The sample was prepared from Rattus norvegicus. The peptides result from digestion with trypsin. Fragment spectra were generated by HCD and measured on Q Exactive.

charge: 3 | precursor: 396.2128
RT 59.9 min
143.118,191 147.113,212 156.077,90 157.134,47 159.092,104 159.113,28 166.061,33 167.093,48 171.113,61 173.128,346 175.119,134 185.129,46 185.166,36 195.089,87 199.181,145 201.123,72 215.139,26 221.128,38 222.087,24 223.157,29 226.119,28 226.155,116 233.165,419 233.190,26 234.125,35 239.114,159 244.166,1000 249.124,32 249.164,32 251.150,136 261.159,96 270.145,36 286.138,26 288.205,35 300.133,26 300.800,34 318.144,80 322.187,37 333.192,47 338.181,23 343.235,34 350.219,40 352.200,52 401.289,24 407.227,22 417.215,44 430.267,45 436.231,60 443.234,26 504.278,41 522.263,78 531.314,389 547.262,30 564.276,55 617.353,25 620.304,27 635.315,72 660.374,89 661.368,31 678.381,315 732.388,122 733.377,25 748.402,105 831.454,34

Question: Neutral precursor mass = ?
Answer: From (m/z − 1.00728) × 3 we get 1185.617 Da.

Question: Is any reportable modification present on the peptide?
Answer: No, none.

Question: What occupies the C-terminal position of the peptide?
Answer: Lysine (K)

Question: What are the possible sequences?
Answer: SITHLASGSWK [0.99]

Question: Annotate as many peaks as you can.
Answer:
y(1) 147.113
imm(W) 159.092
a(2) 173.128
b(2) 201.123
y(2) 333.192
y(8)++ 443.234
y(5) 564.276
y(6) 635.315
y(7) 748.402